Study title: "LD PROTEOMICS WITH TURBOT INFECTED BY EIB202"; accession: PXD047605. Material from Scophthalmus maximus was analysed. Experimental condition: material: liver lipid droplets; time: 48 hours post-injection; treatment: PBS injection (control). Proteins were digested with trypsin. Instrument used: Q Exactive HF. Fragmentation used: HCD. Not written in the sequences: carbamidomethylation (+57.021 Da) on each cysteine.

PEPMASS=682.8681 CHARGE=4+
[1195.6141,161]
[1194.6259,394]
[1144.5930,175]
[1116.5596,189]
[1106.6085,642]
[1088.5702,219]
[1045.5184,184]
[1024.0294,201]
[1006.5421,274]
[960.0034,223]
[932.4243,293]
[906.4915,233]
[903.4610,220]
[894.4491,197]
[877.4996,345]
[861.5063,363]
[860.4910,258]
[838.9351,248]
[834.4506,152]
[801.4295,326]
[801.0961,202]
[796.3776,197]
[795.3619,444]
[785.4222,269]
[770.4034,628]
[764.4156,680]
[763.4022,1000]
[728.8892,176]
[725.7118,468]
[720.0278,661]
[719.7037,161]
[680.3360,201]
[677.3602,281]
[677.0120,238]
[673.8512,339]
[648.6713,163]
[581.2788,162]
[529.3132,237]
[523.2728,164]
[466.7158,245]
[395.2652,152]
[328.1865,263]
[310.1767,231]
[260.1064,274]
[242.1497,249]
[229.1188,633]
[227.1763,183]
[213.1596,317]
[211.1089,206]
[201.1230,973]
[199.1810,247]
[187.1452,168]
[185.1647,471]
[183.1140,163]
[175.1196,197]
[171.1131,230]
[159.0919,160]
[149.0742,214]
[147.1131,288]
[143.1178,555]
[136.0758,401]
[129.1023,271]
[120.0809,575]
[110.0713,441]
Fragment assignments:
- 175.1196: y(1)
- 581.2788: y(4)
- 680.3360: y(5)
- 795.3619: y(6)
- 932.4243: y(7)
- 466.7158: y(7)^2
- 1045.5184: y(8)
- 1116.5596: y(9)
- 770.4034: y(13)^2
- 838.9351: y(14)^2
- 1024.0294: y(17)^2
- 725.7118: y(18)^3
- 1144.5930: y(19)^2
- 763.4022: y(19)^3
- 801.0961: y(20)^3
- 229.1188: b(2)
- 328.1865: b(3)
- 894.4491: y(15)-NH3^2
- 211.1089: b(2)-H2O
- 310.1767: b(3)-H2O
- 201.1230: a(2)
- 143.1178: int VA-CO
- 171.1131: int VA
- 185.1647: int VI-CO
- 199.1810: int IL-CO
- 213.1596: int VI
- 227.1763: int IL
- 242.1497: int LQ
- 110.0713: immonium H
- 136.0758: immonium Y
- 801.4295: y(20)^3 isotope
Best match: EVVILQELQHPNIVALHDVYENR
Certainty: almost certain
Modifications: none | Monoisotopic mass: 2727.4344 Da | Intensity explained: 54% | Bonds covered: 14 of 22 | Observed mass: 2727.443 Da | Order not shown by the fragments: E1-V2, E7-Q9, P11-V14, Y20-N22